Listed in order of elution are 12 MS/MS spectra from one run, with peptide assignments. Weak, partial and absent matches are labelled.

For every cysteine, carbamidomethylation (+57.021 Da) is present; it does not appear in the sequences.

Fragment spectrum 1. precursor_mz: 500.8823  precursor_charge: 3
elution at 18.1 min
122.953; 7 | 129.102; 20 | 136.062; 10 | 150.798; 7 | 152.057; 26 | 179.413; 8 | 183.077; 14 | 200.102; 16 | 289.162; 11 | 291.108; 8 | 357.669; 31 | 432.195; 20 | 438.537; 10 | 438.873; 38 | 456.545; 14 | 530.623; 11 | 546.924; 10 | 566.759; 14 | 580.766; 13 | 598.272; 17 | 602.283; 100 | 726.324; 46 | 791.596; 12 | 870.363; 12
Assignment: AQAS[Phospho]VTHGAHGDGGR
Reliability: likely, 75%
Alternatives: AQASVT[Phospho]HGAHGDGGR - long shot, 10%
Taxon: Homo sapiens
Assigned peaks (first sequence):
602.283 → y13-H3PO4^2+
726.324 → y8
432.195 → y9^2+
598.272 → y6
200.102 → b2
183.077 → b2-NH3
566.759 → y12-H3PO4^2+
289.162 → y3

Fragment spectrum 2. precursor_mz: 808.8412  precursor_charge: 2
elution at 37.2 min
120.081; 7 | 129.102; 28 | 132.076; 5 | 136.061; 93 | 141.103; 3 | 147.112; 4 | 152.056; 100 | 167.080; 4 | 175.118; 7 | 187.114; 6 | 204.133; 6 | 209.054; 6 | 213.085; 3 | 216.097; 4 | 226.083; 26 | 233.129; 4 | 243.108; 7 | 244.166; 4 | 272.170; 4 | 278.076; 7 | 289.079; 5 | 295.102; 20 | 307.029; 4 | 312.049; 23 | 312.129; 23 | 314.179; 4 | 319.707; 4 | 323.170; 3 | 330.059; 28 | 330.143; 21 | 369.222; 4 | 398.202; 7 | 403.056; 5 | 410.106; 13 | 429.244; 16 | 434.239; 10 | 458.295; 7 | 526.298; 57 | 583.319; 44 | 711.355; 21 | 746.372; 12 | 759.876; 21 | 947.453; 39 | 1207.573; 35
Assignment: NQS[Phospho]PYSNYGPPQGK
Reliability: near certain, 99%
Molecular formula: C67H98N19O26P; Share of listed intensity explained: 42%; Cleavages seen: 9 of 13; Taxon: Homo sapiens
Assigned peaks:
526.298 → y5
583.319 → y6
947.453 → y9
1207.573 → y11
129.102 → y1-H2O
226.083 → b2-NH3
312.129 → b3-H3PO4
429.244 → y4
410.106 → b3
746.372 → y7
243.108 → b2
204.133 → y2
147.112 → y1
314.179 → y3-H2O
323.170 → internal-PPQ

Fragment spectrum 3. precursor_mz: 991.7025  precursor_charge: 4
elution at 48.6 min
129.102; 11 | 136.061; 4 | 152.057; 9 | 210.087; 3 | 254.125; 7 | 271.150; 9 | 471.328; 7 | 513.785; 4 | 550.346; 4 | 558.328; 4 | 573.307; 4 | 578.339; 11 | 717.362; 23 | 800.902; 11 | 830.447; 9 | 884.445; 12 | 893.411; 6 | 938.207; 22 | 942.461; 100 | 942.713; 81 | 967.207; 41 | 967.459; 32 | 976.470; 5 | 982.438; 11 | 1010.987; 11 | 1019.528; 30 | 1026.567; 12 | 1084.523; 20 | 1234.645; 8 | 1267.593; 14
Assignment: NRPPLPAGT[Phospho]N[Deamidated]S[Phospho]KGPPDFSSDEEREPTPVLGSGAAAAGR
Reliability: long shot, 20%
Alternatives: NRPPLPAGTNSKGPPDFS[Phospho]S[Phospho]DEEREPTPVLGSGAAAAGR isolated at M+1 - long shot, 10%; NRPPLPAGTNS[Phospho]KGPPDFSS[Phospho]DEEREPTPVLGSGAAAAGR isolated at M+1 - long shot, 5%
Assigned peaks (first sequence):
967.207 → parent-H3PO4^4+
967.459 → parent-H3PO4^4+ 13C
717.362 → y9
1026.567 → y12
884.445 → y18^2+
578.339 → b5
830.447 → y10
271.150 → b2
254.125 → b2-NH3
976.470 → y20-H2O^2+
573.307 → y7
550.346 → a5
513.785 → y12^2+

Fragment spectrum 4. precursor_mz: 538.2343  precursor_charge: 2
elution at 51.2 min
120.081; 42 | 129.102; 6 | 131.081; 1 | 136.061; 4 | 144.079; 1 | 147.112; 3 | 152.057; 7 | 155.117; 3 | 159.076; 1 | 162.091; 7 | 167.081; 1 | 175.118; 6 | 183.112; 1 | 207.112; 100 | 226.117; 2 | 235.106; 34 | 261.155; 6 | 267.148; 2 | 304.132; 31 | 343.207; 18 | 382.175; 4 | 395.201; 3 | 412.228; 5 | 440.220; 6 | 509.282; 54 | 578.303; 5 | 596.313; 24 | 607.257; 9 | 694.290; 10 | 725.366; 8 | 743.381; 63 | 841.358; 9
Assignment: SFFSPS[Phospho]PAR
Reliability: near certain, 99%
Molecular formula: C46H67N12O16P; Share of listed intensity explained: 86%; Cleavages seen: 5 of 8; Taxon: Homo sapiens
Assigned peaks:
207.112 → a2
743.381 → y7-H3PO4
509.282 → y5-H3PO4
120.081 → F immonium
235.106 → b2
304.132 → y5^2+
596.313 → y6-H3PO4
343.207 → y3
694.290 → y6
607.257 → y5
841.358 → y7
175.118 → y1
412.228 → y4-H3PO4
382.175 → b3

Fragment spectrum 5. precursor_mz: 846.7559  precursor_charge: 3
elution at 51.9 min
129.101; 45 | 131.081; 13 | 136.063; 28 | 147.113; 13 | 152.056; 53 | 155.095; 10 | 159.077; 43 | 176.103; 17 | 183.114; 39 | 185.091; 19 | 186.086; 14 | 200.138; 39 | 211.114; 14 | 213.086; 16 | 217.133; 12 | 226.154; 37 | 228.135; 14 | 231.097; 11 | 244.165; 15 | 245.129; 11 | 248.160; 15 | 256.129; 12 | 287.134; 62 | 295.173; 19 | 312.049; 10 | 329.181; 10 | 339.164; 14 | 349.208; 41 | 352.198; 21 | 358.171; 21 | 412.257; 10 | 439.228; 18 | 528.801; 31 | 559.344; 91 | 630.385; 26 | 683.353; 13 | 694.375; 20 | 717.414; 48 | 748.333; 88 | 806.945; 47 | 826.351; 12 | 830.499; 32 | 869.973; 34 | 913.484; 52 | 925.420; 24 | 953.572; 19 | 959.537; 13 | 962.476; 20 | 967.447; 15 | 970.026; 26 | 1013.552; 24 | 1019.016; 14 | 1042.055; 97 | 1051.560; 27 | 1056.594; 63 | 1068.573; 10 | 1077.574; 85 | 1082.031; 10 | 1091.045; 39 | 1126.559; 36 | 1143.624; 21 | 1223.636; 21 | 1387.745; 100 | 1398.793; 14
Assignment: TGQAGSLSGSPKPFS[Phospho]PQ[Deamidated]LSAPITTK
Reliability: very likely, 90%
Molecular formula: C108H177N28O40P; Share of listed intensity explained: 59%; Cleavages seen: 14 of 24; Taxon: Homo sapiens
Assigned peaks:
1042.055 → y21-H3PO4^2+
559.344 → y5
1077.574 → y22-H3PO4^2+
1056.594 → y10
287.134 → b3
913.484 → y18-H3PO4^2+
717.414 → y7
129.101 → y1-H2O
159.077 → b2
349.208 → y3
1091.045 → y21^2+
226.154 → internal-PK
1126.559 → y22^2+
869.973 → y17-H3PO4^2+
830.499 → y8
528.801 → y10^2+
630.385 → y6
970.026 → y19-H3PO4^2+
1013.552 → y20-H3PO4^2+
358.171 → b4
962.476 → y18^2+
185.091 → internal-SP
248.160 → y2
186.086 → internal-GQ
1019.016 → y19^2+
959.537 → y9
131.081 → a2
147.113 → y1
217.133 → internal-PF-CO
256.129 → internal-SAP
245.129 → internal-PF
329.181 → internal-AGSL
1082.031 → y21-H2O^2+

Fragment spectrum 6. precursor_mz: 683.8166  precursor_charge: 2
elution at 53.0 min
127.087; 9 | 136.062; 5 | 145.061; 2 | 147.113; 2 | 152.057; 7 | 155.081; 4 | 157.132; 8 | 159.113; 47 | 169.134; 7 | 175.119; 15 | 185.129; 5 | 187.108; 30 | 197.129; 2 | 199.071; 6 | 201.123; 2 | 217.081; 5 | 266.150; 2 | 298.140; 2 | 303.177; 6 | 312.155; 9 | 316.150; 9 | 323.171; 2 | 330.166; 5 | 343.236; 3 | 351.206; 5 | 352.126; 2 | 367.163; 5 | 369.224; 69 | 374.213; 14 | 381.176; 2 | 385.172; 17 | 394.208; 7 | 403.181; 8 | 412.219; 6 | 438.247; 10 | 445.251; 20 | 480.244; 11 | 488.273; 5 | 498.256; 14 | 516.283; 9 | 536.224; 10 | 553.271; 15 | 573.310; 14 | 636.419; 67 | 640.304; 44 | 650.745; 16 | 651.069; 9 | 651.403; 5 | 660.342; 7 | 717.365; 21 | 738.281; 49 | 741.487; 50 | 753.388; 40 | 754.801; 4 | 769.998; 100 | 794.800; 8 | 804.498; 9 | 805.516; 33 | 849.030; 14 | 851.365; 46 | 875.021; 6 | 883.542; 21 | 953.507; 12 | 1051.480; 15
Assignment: SVESLLSDS[Phospho]PPR
Reliability: near certain, 99%
Molecular formula: C54H92N15O24P; Share of listed intensity explained: 47%; Cleavages seen: 9 of 11; Taxon: Homo sapiens
Assigned peaks:
369.224 → y3
738.281 → y6
159.113 → a2
851.365 → y7
640.304 → y11^2+
753.388 → y7-H3PO4
187.108 → b2
385.172 → b4-H2O
1051.480 → y9
175.119 → y1
553.271 → y5-H3PO4
498.256 → b5-H2O
953.507 → y9-H3PO4
438.247 → y4-H3PO4
536.224 → y4
316.150 → b3
312.155 → internal-ESL-H2O
403.181 → b4
199.071 → internal-ES-H2O
217.081 → internal-ES
330.166 → internal-ESL
298.140 → b3-H2O
201.123 → internal-SL

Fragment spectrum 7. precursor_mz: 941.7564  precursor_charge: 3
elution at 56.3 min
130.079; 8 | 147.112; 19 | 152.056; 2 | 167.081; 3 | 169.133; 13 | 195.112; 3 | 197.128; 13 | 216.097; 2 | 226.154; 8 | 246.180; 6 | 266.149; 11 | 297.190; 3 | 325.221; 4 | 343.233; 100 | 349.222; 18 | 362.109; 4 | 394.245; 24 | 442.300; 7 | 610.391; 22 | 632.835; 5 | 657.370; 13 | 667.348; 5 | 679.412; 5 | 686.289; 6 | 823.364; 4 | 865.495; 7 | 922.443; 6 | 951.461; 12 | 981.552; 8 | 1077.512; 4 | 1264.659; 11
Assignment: KPPAPPS[Phospho]PVQSQS[Phospho]PSTNWS[Phospho]PAVPVK
Reliability: likely, 80%
Alternatives: KPPAPPS[Phospho]PVQS[Phospho]QSPSTNWS[Phospho]PAVPVK - long shot, 20%
Taxon: Homo sapiens
Assigned peaks (first sequence):
343.233 → y3
394.245 → b4
610.391 → y6
147.112 → y1
169.133 → internal-PV-CO
657.370 → b7-H3PO4
197.128 → internal-PV
951.461 → b9
1264.659 → y12-H3PO4
266.149 → internal-PPA
981.552 → b10-H3PO4
226.154 → b2
865.495 → y8-H3PO4
442.300 → y4
246.180 → y2
686.289 → internal-PPS[Phospho]PVQ
632.835 → y12-H3PO4^2+
679.412 → y7-H3PO4
325.221 → y3-H2O
1077.512 → y9
362.109 → internal-PPS[Phospho]
297.190 → y6-NH3^2+
195.112 → internal-PP
216.097 → internal-QS

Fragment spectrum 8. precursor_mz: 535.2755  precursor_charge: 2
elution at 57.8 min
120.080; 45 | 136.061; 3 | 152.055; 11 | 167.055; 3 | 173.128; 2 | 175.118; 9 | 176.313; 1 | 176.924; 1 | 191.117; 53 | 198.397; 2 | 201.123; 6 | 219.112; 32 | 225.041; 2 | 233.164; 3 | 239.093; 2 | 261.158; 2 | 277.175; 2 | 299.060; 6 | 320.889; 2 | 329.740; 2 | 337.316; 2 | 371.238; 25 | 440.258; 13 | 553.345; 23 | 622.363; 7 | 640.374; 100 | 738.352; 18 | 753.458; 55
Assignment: AFISLS[Phospho]PVR
Reliability: near certain, 98%
Molecular formula: C46H77N12O15P; Share of listed intensity explained: 90%; Cleavages seen: 4 of 8; Taxon: Homo sapiens
Assigned peaks:
640.374 → y6-H3PO4
753.458 → y7-H3PO4
191.117 → a2
120.080 → F immonium
219.112 → b2
371.238 → y3
553.345 → y5-H3PO4
738.352 → y6
440.258 → y4-H3PO4
175.118 → y1
201.123 → internal-IS
233.164 → internal-FI-CO
277.175 → y5-H3PO4^2+
173.128 → internal-IS-CO
261.158 → internal-FI

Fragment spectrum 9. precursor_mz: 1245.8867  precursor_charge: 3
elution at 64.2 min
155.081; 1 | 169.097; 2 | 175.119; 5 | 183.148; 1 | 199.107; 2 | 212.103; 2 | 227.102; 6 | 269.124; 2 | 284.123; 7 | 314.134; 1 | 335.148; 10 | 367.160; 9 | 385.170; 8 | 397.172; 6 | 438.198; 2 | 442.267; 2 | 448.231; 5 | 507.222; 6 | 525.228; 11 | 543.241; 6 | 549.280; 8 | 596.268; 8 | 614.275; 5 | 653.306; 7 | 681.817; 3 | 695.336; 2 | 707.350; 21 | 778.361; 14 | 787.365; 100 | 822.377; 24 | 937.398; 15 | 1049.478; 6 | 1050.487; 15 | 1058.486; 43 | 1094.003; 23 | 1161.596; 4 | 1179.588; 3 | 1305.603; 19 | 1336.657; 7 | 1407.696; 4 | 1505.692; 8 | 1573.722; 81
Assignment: not identified

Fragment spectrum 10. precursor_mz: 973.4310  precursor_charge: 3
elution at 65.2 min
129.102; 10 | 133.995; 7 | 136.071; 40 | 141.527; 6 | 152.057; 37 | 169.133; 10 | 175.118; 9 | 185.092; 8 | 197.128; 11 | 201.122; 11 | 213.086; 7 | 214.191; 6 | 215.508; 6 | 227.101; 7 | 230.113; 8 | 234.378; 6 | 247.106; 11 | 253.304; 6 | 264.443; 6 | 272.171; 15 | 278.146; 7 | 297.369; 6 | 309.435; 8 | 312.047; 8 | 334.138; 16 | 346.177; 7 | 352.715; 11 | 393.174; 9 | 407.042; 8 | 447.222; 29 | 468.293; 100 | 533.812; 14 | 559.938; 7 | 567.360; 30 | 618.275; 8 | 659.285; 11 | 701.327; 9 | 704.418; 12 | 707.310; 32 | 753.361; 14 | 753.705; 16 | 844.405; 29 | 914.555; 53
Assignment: ISYT[Phospho]PPES[Phospho]PVPSYASST[Phospho]PLHVPVPR
Reliability: long shot, 25%
Alternatives: ISYT[Phospho]PPES[Phospho]PVPSYAS[Phospho]STPLHVPVPR - long shot, 15%; ISYT[Phospho]PPES[Phospho]PVPSYASS[Phospho]TPLHVPVPR - long shot, 10%; ISYT[Phospho]PPES[Phospho]PVPSY[Phospho]ASSTPLHVPVPR - long shot, 10%
Assigned peaks (first sequence):
468.293 → y4
914.555 → y8
567.360 → y5
447.222 → b4-H3PO4
844.405 → y15^2+
272.171 → y2
704.418 → y6
352.715 → y6^2+
201.122 → b2
197.128 → internal-PV
169.133 → internal-PV-CO
175.118 → y1
185.092 → internal-PS
346.177 → b3-H2O
227.101 → internal-PE

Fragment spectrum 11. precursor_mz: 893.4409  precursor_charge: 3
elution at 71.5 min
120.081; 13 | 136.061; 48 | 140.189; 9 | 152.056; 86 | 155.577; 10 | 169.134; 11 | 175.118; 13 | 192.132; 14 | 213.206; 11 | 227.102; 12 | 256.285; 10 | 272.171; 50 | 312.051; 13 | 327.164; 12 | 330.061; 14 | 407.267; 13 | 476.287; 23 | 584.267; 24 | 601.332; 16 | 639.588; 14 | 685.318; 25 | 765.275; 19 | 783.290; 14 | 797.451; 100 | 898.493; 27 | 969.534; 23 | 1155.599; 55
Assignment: T[Phospho]NSAEVTPPVLSVM[Oxidation]GEATPVSIEPR isolated at M+1
Reliability: toss-up, 40%
Alternatives: TNS[Phospho]AEVTPPVLSVM[Oxidation]GEATPVSIEPR isolated at M+1 - toss-up, 40%; TNSAEVT[Phospho]PPVLSVM[Oxidation]GEATPVSIEPR isolated at M+1 - long shot, 5%
Taxon: Homo sapiens
Assigned peaks (first sequence):
797.451 → y7
1155.599 → y11
272.171 → y2
898.493 → y8
685.318 → b7-H3PO4
584.267 → b6-H3PO4
969.534 → y9
765.275 → b7-H2O
601.332 → y5
783.290 → b7
407.267 → internal-PPVL
175.118 → y1
227.102 → internal-EP

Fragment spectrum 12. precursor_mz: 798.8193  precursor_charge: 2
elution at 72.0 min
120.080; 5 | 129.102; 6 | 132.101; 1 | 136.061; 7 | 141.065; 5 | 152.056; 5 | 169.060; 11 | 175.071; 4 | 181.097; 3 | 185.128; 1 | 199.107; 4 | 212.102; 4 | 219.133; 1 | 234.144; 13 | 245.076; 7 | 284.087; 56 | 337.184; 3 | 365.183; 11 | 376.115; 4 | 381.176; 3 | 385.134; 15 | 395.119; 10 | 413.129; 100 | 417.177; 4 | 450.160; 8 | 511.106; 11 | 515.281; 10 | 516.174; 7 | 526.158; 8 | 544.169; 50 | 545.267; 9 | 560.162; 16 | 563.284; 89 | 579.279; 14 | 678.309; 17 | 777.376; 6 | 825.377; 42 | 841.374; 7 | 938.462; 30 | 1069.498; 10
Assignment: NYS[Phospho]PTEM[Oxidation]VCISSL
Reliability: long shot, 20%
Alternatives: NYSPT[Phospho]EM[Oxidation]VCISSL - long shot, 5%; NY[Phospho]SPTEM[Oxidation]VCISSL - long shot, 5%
Assigned peaks (first sequence):
825.377 → y7
579.279 → y5
219.133 → y2
132.101 → y1

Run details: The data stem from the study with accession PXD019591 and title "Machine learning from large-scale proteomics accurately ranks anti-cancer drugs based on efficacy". The sample analysed here came from Homo sapiens. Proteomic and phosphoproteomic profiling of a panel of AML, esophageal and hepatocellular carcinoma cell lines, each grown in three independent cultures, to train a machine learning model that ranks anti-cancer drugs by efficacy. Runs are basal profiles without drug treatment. The digest was prepared with trypsin. Spectrometer: Q Exactive Plus.